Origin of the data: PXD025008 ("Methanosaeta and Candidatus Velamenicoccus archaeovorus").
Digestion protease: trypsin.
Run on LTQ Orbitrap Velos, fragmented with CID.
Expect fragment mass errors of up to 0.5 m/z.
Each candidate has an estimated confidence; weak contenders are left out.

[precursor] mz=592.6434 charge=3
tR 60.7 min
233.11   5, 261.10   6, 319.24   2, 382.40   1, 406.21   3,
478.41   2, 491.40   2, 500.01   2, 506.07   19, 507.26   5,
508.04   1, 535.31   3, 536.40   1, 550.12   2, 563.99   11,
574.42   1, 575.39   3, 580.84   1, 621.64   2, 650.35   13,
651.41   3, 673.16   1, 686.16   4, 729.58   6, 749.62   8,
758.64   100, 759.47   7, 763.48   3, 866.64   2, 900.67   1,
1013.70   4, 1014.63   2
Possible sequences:
1. FLPDKAIDLLDESGSR (90%)
Mods: none; Elemental formula: C78H126N20O27; Theoretical neutral mass: 1774.9101 Da; Precursor error: -1.0 ppm; Matched intensity: 85%; Bond coverage: 6 of 15; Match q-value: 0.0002; Observed mass: 1774.908 Da
Marked peaks: a2 233.11; b2 261.10; y3 319.24; y4 406.21; y14^3 506.07; y5 535.31; y5 isotope 536.40; b10^2 563.99; b11^2 621.64; y6 650.35; y6 isotope 651.41; b12^2 686.16; b13^2 729.58; y14-H2O^2 or b14-NH3^2 749.62; y14^2 758.64; y7 763.48; b9 1013.70; b9 isotope 1014.63